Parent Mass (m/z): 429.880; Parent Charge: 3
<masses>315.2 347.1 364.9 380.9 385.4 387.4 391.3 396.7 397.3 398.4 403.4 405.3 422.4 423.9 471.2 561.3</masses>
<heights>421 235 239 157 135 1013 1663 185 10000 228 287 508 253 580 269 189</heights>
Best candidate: [TMT6plex]-RS[Phospho]SSVDTAR [very low]; else [TMT6plex]-RSS[Phospho]SVDTAR [very low]; else [TMT6plex]-RSSS[Phospho]VDTAR [very low]
Same sequence; the site is what is uncertain.
Protein: Disks large-associated protein 3 (Dlgap3, Q6PFD5); Residues: 426-434; Precursor neutral mass: 1286.618 Da
Labelled peaks (top candidate):
347.1,y3
561.3,y5
471.2,b6 2+
315.2,b4-H3PO4 2+
364.9,b5-H3PO4 2+
422.4,b6-H3PO4 2+
397.3,parent-H3PO4 3+

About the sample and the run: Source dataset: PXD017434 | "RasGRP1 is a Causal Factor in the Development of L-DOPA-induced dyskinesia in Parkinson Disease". The sample under study is from Mus musculus. Sample conditions: material: striatum; treatment: L-DOPA; extract: phosphopeptide enrichment (Fe-NTA). The protease here was trypsin. Peptides were fragmented with CID and the spectra were recorded on Orbitrap Fusion. Fragments were measured at unit resolution, so match them within 0.5 m/z.